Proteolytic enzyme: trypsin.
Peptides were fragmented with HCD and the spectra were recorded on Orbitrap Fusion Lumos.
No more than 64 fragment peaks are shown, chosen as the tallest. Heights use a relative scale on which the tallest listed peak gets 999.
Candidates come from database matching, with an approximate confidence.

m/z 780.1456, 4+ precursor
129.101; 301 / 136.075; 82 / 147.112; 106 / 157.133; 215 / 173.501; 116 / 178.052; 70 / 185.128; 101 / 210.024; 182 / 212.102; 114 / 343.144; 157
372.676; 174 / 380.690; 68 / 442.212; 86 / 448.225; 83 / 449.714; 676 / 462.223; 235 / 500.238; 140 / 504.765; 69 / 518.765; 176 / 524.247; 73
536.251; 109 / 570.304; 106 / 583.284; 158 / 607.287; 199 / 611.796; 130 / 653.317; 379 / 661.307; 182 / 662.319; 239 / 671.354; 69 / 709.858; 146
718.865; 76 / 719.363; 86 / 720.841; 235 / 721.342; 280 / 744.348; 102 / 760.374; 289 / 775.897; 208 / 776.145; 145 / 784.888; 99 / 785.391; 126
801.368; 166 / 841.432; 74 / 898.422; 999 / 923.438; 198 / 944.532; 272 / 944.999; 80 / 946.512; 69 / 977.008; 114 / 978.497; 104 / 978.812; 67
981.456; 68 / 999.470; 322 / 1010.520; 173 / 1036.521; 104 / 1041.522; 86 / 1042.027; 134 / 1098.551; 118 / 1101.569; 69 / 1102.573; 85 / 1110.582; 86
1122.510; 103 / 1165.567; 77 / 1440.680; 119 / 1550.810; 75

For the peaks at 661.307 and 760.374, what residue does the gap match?
For a gap of 99.067, the match is valine (V), with residue mass 99.068.

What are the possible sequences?
ALSDHHVYLEGTLLKPNMVTPGHAC[+57.0215]TQK, 99%

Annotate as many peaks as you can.
129.101 (y1-H2O), 136.075 (immonium Y), 147.112 (y1), 157.133 (a2), 185.128 (b2), 212.102 (int(PN)), 343.144 (int(PNM)), 372.676 (y6^2), 380.690 (b7^2), 442.212 (int(PNMV)), 449.714 (y8^2), 462.223 (b8^2), 500.238 (y9^2), 518.765 (b9^2), 524.247 (b5), 536.251 (y4), 583.284 (b10^2), 607.287 (y5), 611.796 (b11^2), 653.317 (b12-H2O^2), 661.307 (b6), 662.319 (b12^2), 709.858 (b13-H2O^2), 718.865 (b13^2), 719.363 (b13^2 13C), 720.841 (y13^2), 721.342 (y13^2 13C), 744.348 (y6), 760.374 (b7), 775.897 (prec-NH3^4), 776.145 (prec-NH3^4 13C), 784.888 (y14^2), 785.391 (y14^2 13C), 801.368 (y7), 841.432 (y15^2), 898.422 (y8), 923.438 (b8), 944.999 (b17^2), 977.008 (y18^2), 978.497 (y26^3), 981.456 (y9-H2O), 999.470 (y9), 1010.520 (b18^2), 1036.521 (b9), 1041.522 (y19^2), 1042.027 (y19^2 13C), 1101.569 (b20-H2O^2), 1110.582 (b20^2), 1165.567 (b10), 1440.680 (y13)